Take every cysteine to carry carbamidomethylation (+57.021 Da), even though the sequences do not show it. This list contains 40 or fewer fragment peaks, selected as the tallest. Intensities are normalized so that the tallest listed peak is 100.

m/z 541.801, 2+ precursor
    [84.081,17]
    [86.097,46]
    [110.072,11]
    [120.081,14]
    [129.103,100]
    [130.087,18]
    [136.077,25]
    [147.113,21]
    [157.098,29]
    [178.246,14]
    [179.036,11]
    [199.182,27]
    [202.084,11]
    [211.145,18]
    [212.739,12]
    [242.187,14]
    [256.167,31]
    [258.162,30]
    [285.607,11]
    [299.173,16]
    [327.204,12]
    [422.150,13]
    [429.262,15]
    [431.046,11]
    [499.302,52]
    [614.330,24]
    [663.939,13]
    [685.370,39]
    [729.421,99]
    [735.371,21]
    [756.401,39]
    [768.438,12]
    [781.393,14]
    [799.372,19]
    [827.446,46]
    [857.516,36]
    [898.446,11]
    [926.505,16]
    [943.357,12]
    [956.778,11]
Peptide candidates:
#1 GVVAAADGPGIR | 0.99
Elemental formula: C46H79N15O15
Monoisotopic mass: 1081.5880 Da
Explained intensity: 44%
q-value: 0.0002
Marked peaks: 129.103 a(2); 499.302 y(5); 86.097 Imm-L/I; 827.446 y(9); 685.370 y(7); 756.401 y(8); 256.167 b(3); 157.098 b(2); 614.330 y(6); 926.505 y(10); 327.204 b(4)

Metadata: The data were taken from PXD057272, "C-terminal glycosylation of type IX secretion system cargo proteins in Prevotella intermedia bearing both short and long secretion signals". This one is from Prevotella intermedia ATCC 25611 = DSM 20706. The sample: strain: ATCC 25611; medium: brain-heart infusion and tryptic soy broth with hemin, vitamin K and cysteine; time: 24 h growth. Digestion was done with trypsin. Recorded on Orbitrap Fusion Lumos.